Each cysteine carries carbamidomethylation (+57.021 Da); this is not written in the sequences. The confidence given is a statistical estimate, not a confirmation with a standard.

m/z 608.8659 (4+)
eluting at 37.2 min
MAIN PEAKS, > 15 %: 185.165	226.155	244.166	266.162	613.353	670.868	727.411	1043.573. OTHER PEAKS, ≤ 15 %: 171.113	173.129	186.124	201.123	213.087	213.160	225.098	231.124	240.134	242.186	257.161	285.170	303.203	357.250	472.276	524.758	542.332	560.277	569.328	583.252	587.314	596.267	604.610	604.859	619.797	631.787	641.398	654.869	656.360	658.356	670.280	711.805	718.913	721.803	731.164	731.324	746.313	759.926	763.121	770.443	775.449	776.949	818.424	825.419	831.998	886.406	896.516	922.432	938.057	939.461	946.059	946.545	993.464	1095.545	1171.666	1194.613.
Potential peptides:
#1 KQTALVELLKHKPKATEEQLK (confident, 99%)
Formula: C109H190N30O32
Precursor error: +7.5 ppm
Explained intensity: 18%
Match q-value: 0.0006
Measured neutral mass: 2431.434 Da
Order not shown by the fragments: K1-Q2, T3-L5, P13-K14, A15-K21
Peak labels:
* 240.134 = b2-NH3
* 242.186 = y2-H2O
* 257.161 = b2
* 542.332 = b5
* 604.610 = parent-NH3^4+
* 604.859 = parent-NH3^4+ isotope
* 641.398 = b6
* 654.869 = y11^2+
* 718.913 = y12^2+
* 770.443 = b7
* 775.449 = y13^2+
* 818.424 = y7
* 831.998 = y14^2+
* 896.516 = y15^2+
* 946.059 = y16^2+
* 1043.573 = y9
* 1171.666 = y10

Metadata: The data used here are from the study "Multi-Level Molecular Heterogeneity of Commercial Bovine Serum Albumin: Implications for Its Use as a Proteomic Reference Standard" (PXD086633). Source species: Bos taurus. Proteins were digested with trypsin. Run on Q Exactive, fragmented with HCD.